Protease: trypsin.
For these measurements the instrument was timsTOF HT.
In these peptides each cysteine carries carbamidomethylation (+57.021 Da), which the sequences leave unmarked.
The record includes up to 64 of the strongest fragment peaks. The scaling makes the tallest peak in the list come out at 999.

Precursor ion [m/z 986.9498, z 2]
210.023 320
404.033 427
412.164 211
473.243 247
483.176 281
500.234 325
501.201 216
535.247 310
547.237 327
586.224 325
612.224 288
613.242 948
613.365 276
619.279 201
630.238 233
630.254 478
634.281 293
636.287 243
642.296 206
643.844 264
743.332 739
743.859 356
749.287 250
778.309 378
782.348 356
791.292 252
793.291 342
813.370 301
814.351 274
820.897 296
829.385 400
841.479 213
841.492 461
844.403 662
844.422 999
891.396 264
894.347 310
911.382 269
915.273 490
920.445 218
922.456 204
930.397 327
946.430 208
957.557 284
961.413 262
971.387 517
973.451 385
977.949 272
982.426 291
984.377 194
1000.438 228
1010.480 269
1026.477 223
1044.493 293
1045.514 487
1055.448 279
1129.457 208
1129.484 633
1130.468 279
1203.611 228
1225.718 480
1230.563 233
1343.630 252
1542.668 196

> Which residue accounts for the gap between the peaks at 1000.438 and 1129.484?
gap=129.046; residue=glutamate (E); residue mass=129.043

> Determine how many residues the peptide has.
Number of residues: 17.

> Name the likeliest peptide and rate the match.
EWNAELGEAEPISDEQR
ID confidence: 99%

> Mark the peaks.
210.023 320 ?
404.033 427 ?
412.164 211 b3-H2O+
473.243 247 ?
483.176 281 ?
500.234 325 ?
501.201 216 b4+
535.247 310 ?
547.237 327 y4+
586.224 325 ?
612.224 288 ?
613.242 948 ?
613.365 276 ?
619.279 201 ?
630.238 233 ?
630.254 478 b5+
634.281 293 y5+
636.287 243 ?
642.296 206 ?
643.844 264 ?
743.332 739 b6+
743.859 356 ?
749.287 250 ?
778.309 378 ?
782.348 356 b7-H2O+
791.292 252 ?
793.291 342 ?
813.370 301 ?
814.351 274 ?
820.897 296 ?
829.385 400 y15++
841.479 213 ?
841.492 461 ?
844.403 662 ?
844.422 999 y7+
891.396 264 ?
894.347 310 ?
911.382 269 b8-H2O+
915.273 490 ?
920.445 218 ?
922.456 204 ?
930.397 327 ?
946.430 208 ?
957.557 284 ?
961.413 262 ?
971.387 517 ?
973.451 385 y8+
977.949 272 precursor-H2O++
982.426 291 b9-H2O+
984.377 194 ?
1000.438 228 b9+
1010.480 269 ?
1026.477 223 y9-H2O+
1044.493 293 y9+
1045.514 487 ?
1055.448 279 ?
1129.457 208 ?
1129.484 633 b10+
1130.468 279 ?
1203.611 228 ?
1225.718 480 ?
1230.563 233 y11+
1343.630 252 y12+
1542.668 196 ?

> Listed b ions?
b4, b5, b6, b9 and b10.

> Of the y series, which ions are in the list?
y4, y5, y7, y8, y9, y11, y12 and y15.